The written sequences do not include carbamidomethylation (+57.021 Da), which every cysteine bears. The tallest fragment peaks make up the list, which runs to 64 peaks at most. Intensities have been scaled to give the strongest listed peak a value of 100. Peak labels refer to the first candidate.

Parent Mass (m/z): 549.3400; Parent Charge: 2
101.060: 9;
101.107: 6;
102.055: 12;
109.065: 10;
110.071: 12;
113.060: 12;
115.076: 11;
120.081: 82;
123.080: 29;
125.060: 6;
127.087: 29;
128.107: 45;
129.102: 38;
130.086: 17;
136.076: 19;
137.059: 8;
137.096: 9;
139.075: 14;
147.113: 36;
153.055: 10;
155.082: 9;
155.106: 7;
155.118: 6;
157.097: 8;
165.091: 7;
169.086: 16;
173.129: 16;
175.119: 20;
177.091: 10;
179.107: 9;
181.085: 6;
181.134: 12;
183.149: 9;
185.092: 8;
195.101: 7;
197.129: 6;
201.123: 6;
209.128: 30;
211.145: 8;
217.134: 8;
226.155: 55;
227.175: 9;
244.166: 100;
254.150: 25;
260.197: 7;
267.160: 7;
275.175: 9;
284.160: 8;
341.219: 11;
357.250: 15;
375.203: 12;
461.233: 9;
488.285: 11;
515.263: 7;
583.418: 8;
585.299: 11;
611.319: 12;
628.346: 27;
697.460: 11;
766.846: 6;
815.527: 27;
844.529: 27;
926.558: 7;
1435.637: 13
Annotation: y1 147.113, y2 244.166, y3 357.250, y5 583.418, y6 697.460, y7 844.529, b1 155.082, b2 254.150, b4 515.263, b5 628.346, y1-H2O 129.102, y1-NH3 130.086, b5-NH3 611.319, a1 127.087, a2 226.155, int IP-CO 183.149, int IP 211.145, int LI 227.175, int NLI 341.219, int FNL 375.203, int FNLI 488.285, immonium K 101.107, immonium F 120.081
Likeliest peptide: (+26)-QVFNLIIPK
P(correct): 90%
Also possible: none close
PTMs: an acetaldehyde adduct on the N-terminus; Precursor mass error: +0.9 ppm; Intensity explained: 53%; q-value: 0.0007; Precursor neutral mass: 1096.665 Da; Order not shown by the fragments: none

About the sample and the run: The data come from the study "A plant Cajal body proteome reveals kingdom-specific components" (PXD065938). The sample material stems from Nicotiana benthamiana. Experimental condition: material: leaf nuclear fractions and isolated Cajal bodies; extract: fluorescence-activated sorted nuclei and particles, crosslink reversed; method: label-free, Orbitrap Exploris 480, top20 HCD; pooled peak list. The digesting enzyme was trypsin. The software merged each recognised isotope cluster into one peak at charge 1.